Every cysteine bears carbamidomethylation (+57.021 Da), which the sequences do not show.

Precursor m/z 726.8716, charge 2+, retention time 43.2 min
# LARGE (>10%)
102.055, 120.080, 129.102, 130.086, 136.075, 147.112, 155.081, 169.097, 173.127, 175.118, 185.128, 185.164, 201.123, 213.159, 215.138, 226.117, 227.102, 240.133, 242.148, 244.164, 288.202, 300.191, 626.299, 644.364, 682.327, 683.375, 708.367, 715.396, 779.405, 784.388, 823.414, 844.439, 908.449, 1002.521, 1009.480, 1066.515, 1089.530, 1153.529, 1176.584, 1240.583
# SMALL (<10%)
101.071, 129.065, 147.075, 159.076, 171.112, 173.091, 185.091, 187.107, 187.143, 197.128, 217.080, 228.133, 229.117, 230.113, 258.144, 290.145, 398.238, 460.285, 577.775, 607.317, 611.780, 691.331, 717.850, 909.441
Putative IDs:
* LVSSGTEATM[Oxidation]TAIR | 99%
Modified residues: oxidation on M10
Chemical formula: C59H105N17O23S
Explained intensity: 41%
Cleavages seen: 10 of 13
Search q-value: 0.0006
Neutral mass: 1451.729 Da
Order taken from the database: L1-V2, G5-T6, T11-A12
Ion assignments: 102.06 -> imm(E), 175.12 -> y1, 185.16 -> a2, 213.16 -> b2, 288.20 -> y2, 300.19 -> b3, 460.29 -> y4, 607.32 -> y5, 611.78 -> y12-H2O++, 708.37 -> y6, 779.41 -> y7, 908.45 -> y8, 1002.52 -> y10-CH4SO, 1066.52 -> y10, 1176.58 -> y12-CH4SO, 1240.58 -> y12

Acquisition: Digestion of the proteins employed trypsin. Precursors were fragmented using HCD; instrument: Q Exactive Plus.